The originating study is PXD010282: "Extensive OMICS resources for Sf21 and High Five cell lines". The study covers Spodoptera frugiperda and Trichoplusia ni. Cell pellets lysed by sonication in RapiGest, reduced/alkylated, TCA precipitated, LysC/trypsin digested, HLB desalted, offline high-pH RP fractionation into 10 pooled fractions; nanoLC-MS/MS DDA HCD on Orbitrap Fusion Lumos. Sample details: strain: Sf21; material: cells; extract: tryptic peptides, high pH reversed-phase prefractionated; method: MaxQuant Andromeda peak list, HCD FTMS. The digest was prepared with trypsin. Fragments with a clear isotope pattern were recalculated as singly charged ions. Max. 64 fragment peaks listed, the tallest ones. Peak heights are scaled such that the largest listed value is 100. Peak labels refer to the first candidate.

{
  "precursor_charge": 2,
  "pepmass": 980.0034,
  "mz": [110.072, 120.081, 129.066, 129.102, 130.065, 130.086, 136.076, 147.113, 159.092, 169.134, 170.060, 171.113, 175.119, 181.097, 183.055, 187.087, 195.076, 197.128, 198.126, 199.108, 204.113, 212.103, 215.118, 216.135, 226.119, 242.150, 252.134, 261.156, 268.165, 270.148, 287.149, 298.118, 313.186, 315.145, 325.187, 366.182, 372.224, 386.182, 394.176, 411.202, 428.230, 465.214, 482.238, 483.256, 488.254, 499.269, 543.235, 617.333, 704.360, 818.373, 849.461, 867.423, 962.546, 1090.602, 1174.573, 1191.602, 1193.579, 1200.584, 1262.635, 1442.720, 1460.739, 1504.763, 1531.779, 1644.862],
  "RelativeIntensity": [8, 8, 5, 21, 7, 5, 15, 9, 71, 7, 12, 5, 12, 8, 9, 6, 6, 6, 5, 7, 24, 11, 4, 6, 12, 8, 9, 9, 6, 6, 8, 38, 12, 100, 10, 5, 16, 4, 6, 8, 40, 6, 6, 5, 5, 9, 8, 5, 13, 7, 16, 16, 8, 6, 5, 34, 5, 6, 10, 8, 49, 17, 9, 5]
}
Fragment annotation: 147.113: y1 +K, 261.156: y2 +N, 704.360: y6, 867.423: y7 +Y, 1191.602: y10 +PNI, 1262.635: y11 +A, 1460.739: y13 +PT, 1531.779: y14 +A, 1644.862: y15 +L, 315.145: b2 +WQ, 428.230: b3 +L, 499.269: b4 +A, 129.102: y1-18, 130.086: y1-17, 1174.573: y10-17, 1442.720: y13-18, 298.118: b2-17, 411.202: b3-17, 482.238: b4-17, 287.149: a2, 171.113: internal PT-28, 181.097: internal PT-18, 199.108: internal PT, 212.103: internal PN, 242.150: internal QL, 252.134: internal APT-18, 270.148: internal APT, 313.186: internal QLA, 325.187: internal PNI, 488.254: internal PNIY, 136.076: imm(Y), 159.092: imm(W)
Leading candidate: WQLAPTAPNIYSNELNK, 99%
Mods: none
Calculated mass: 1957.9898 Da
Error: +1.3 ppm
Share of listed intensity explained: 68%
Organism: Spodoptera frugiperda
Stretches of unproven order: W1-Q2, P5-T6, P8-I10, S12-L15